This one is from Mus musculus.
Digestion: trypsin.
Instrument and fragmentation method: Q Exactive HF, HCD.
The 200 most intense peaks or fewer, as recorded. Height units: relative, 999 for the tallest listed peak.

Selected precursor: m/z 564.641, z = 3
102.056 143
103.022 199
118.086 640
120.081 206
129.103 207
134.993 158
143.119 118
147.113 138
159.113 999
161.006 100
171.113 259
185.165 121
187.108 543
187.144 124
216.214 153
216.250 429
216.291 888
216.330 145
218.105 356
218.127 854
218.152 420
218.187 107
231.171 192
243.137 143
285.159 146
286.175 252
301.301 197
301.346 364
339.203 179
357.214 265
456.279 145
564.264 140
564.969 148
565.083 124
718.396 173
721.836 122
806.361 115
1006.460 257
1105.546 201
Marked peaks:
y1	118.086
y2	231.171
y6	718.396
b2	187.108
b3	286.175
b4	357.214
b5	456.279
b10	1105.546
b4-H2O	339.203
a2	159.113
Imm-E	102.056
Imm-F	120.081
Proposed peptide: SVVAVLEEFMREALV, very high, 99%
PTMs: none
Molecular formula: C76H126N18O23S
Explained intensity: 38%
Bonds covered: 8 of 14
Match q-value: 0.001
Precursor neutral mass: 1690.901 Da
Residues the ladder does not order: S1-V2, L6-F9, R11-A13